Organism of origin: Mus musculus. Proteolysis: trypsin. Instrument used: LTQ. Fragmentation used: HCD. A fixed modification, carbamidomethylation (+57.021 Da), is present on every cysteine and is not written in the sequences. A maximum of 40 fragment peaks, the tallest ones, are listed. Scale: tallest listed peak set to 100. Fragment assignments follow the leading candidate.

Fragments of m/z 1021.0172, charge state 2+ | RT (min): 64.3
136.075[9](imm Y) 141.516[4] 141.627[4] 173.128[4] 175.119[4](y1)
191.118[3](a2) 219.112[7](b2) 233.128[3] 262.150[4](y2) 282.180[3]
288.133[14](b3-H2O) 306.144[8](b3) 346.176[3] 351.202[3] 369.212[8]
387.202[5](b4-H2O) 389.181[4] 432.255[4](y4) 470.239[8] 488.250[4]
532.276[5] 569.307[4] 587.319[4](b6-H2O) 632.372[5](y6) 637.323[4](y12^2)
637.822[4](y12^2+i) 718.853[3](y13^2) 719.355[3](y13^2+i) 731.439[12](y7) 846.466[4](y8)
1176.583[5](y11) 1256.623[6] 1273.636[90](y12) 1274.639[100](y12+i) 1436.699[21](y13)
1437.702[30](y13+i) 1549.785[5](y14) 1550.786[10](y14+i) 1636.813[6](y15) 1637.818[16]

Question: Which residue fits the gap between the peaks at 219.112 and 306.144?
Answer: Peak-to-peak difference 87.032; matches serine (S), residue mass 87.032.

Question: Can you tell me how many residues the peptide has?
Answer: It contains 19 residues.

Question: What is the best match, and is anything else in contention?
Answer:
1. FASVSLYPSNEDVSLAVSR | 99%

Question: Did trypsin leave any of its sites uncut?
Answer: No missed cleavages.

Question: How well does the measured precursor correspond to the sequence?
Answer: Calculated m/z 1021.0155 implies an error of +1.7 ppm.

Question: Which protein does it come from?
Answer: Glutamate receptor ionotropic, kainate 5 (Grik5, Q61626), residues 133 to 151.